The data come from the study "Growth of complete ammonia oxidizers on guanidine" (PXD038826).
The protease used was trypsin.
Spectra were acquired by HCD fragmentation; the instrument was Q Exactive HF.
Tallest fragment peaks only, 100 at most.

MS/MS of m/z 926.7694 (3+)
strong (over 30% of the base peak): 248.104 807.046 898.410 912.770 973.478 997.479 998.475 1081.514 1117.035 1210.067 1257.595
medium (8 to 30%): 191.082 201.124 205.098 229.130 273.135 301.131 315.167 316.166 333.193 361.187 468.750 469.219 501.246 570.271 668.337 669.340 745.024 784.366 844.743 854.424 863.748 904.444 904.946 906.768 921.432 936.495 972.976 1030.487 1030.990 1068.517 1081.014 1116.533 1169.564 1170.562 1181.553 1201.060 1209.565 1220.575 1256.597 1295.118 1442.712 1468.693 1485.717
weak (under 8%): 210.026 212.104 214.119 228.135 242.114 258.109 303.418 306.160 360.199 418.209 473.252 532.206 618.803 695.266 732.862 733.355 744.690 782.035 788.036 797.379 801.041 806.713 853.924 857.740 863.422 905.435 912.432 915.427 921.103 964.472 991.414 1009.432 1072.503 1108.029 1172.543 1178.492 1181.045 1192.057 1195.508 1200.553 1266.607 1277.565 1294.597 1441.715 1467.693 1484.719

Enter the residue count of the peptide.
The peptide has 24 residues.

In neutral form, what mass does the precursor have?
It comes to 2777.286 Da, via (m/z − 1.00728) × 3.

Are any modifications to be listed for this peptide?
Yes. On the peptide: carbamylation on the N-terminus.

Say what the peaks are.
- 936.495: y7
- 468.750: y7++
- 618.803: y10++
- 668.337: y11++
- 732.862: y12++
- 797.379: y13++
- 853.924: y14++
- 904.444: y15++
- 972.976: y16++
- 1030.487: y17++
- 1081.014: y18++
- 1116.533: y19++
- 1181.045: y20++
- 1209.565: y21++
- 806.713: y21+++
- 191.082: b1
- 248.104: b2
- 361.187: b3
- 418.209: b4
- 964.472: y16-NH3++
- 1072.503: y18-NH3++
- 1108.029: y19-NH3++
- 1172.543: y20-NH3++
- 1200.553: y21-H2O++
- 1201.060: y21-NH3++
- 1257.595: y22-NH3++
- 333.193: a3
- 921.103: p-NH3+++
- 228.135: internal GIG
- 258.109: internal GEA
- 854.424: y14++ isotope
- 904.946: y15++ isotope
- 921.432: p-NH3+++ isotope
- 973.478: y16++ isotope
- 1030.990: y17++ isotope
- 1081.514: y18++ isotope

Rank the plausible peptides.
(+43.01)-FGIGEATDHTLEEVGQDFEVTRER, 0.90